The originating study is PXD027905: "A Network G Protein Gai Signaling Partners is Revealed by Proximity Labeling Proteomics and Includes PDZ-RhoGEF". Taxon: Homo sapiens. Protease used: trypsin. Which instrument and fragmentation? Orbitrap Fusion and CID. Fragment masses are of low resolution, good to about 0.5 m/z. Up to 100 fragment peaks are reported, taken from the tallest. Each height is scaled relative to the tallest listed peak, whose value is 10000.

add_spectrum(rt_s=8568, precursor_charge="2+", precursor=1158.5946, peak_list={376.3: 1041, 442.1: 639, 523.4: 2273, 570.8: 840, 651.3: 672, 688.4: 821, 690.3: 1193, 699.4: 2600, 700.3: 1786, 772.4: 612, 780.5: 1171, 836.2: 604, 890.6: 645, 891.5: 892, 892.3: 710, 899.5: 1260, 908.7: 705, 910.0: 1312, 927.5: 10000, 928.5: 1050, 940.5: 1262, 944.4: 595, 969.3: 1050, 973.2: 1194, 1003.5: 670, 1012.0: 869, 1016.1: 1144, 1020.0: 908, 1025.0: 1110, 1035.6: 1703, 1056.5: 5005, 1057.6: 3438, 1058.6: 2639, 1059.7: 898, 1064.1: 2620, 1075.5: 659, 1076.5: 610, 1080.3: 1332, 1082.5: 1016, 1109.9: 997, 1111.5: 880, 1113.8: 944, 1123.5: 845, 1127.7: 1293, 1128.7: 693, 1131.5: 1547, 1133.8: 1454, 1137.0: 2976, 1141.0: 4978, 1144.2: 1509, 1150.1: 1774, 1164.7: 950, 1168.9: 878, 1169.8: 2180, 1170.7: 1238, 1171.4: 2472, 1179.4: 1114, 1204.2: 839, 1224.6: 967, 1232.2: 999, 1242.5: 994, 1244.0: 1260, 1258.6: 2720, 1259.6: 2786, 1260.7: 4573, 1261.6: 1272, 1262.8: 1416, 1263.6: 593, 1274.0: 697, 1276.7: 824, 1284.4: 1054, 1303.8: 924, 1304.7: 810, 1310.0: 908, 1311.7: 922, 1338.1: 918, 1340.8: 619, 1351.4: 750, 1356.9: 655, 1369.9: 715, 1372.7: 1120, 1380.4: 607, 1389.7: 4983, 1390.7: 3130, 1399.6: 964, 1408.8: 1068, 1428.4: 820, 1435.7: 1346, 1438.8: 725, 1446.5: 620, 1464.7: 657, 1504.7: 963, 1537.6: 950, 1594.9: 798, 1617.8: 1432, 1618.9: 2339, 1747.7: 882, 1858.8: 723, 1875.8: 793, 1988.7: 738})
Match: [+229.1629]-VLQELDMSDFEEQFK[+229.1629] (confident)
PTMs: a TMT 6/10/11-plex tag on the N-terminus and a TMT 6/10/11-plex tag on K15 | Elemental formula: C98[13C]8H164N20[15N]2O33S | Theoretical neutral mass: 2315.1761 Da | Precursor mass error: -0.6 ppm | Matched intensity: 37% | Cleavages seen: 10 of 14 | Protein: Formin-like protein 1 (FMNL1, O95466) | Residues: 668-682 | Stretches of unproven order: V1-E4, F10-E11
Matched peaks:
376.3: y1
523.4: y2
651.3: y3
699.4: b4
780.5: y4
891.5: y5-H2O
899.5: a6
927.5: b6
928.5: b6 13C
1056.5: y6
1057.6: y6 13C
1171.4: y7
1242.5: b9-H2O
1258.6: y8
1260.7: b9
1261.6: b9 13C
1389.7: y9
1390.7: y9 13C
1504.7: y10
1617.8: y11